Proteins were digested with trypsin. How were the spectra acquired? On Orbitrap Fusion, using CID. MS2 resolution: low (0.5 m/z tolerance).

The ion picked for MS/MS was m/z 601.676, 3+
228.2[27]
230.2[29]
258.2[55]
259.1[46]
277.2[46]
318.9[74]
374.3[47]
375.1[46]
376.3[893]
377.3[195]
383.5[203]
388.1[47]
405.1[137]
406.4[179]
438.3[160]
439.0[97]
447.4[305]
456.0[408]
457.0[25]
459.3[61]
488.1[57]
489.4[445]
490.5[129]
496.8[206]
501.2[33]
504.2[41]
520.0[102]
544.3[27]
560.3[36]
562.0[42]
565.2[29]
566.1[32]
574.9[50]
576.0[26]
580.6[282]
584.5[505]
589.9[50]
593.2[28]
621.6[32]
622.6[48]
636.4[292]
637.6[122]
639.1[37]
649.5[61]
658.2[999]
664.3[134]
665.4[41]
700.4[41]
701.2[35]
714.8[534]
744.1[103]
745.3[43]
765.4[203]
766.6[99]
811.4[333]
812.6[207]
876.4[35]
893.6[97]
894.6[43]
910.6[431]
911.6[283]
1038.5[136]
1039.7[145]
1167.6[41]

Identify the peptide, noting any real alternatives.
[TMT6plex]-GLTYFVQEM[Oxidation]LK[TMT6plex]
Conf.: very high, 99%
Runners-up: -

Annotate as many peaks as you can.
658.2: b9^2
376.3: y1
714.8: b10^2
584.5: b8^2
489.4: y2
910.6: b6
456.0: b6^2
811.4: b5
447.4: y5^2
636.4: y3
911.6: b6 M+1
496.8: y6^2
765.4: y4
383.5: y4^2
377.3: y1 M+1
406.4: b5^2
438.3: y5-H2O^2
1038.5: b7
664.3: b4
490.5: y2 M+1
637.6: y3 M+1
520.0: b7^2
893.6: y5
318.9: y3^2
894.6: y5 M+1
1167.6: b8
665.4: b4 M+1
876.4: y5-NH3

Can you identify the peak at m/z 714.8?
m/z 714.8 is due to b10^2, that is, the first 10 residues (GLTYFVQEML), charge 2+.

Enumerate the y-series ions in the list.
y1, y2, y3, y4, y5 and y6.